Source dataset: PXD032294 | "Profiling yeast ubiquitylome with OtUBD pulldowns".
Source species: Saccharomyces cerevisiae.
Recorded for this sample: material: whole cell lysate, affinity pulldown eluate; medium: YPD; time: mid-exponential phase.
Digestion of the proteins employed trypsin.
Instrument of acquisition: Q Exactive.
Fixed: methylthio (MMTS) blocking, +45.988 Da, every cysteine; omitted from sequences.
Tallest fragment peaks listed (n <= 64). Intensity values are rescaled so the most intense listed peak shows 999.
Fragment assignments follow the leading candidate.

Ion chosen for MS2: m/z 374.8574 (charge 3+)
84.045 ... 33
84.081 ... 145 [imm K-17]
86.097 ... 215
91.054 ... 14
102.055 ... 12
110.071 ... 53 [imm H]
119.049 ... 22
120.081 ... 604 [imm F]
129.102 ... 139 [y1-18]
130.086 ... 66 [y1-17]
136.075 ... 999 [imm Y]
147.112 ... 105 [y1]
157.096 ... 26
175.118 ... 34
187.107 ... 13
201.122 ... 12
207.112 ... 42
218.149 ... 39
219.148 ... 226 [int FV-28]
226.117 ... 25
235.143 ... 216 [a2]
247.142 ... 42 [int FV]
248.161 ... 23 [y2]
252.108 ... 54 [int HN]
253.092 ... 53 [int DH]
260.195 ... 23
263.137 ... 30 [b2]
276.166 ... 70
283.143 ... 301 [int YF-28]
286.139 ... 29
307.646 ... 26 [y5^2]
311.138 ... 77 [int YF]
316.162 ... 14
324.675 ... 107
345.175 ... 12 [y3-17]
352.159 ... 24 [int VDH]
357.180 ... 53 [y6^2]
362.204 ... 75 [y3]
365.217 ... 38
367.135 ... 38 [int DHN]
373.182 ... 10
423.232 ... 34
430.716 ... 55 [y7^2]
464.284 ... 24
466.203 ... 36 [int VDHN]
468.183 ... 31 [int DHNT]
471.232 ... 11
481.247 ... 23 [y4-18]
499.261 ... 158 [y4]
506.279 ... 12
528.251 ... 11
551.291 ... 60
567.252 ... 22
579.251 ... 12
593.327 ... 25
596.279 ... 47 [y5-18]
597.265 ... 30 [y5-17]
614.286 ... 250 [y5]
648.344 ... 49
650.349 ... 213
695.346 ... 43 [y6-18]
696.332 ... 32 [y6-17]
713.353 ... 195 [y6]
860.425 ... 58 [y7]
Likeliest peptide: VYFVDHNTK
Probability correct: 0.99
Molecular formula: C52H75N13O15; Calculated mass: 1121.5506 Da; Species: Saccharomyces cerevisiae; Neutral mass: 1121.550 Da